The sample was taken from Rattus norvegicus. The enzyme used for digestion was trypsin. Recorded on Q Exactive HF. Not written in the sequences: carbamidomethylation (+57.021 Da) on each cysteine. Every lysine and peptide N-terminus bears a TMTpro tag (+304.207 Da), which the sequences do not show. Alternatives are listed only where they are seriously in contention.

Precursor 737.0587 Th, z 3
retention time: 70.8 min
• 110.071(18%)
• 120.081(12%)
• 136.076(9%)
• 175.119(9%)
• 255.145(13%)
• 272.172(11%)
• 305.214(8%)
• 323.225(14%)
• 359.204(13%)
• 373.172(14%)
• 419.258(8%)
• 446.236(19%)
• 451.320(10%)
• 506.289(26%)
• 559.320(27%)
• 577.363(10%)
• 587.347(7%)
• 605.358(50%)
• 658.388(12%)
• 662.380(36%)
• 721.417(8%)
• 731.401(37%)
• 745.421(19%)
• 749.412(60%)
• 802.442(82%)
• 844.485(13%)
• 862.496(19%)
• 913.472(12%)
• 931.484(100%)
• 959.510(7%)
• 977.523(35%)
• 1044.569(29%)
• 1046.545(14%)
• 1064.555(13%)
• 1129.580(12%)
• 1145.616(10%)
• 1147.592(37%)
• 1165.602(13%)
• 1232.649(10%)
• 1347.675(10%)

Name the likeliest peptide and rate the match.
  NSVGSLDSTIEGSVISSPR (confidence 0.99)

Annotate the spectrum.
175.119 (y1) | 272.172 (y2) | 359.204 (y3) | 446.236 (y4) | 559.320 (y5) | 658.388 (y6) | 745.421 (y7) | 802.442 (y8) | 931.484 (y9) | 1044.569 (y10) | 1145.616 (y11) | 1232.649 (y12) | 1347.675 (y13) | 419.258 (b1) | 506.289 (b2) | 605.358 (b3) | 662.380 (b4) | 749.412 (b5) | 862.496 (b6) | 977.523 (b7) | 1064.555 (b8) | 1165.602 (b9) | 255.145 (y2-NH3) | 913.472 (y9-H2O) | 587.347 (b3-H2O) | 731.401 (b5-H2O) | 844.485 (b6-H2O) | 959.510 (b7-H2O) | 1046.545 (b8-H2O) | 1147.592 (b9-H2O) | 577.363 (a3) | 721.417 (a5) | 373.172 (internal GSLD) | 305.214 (cleaved tag)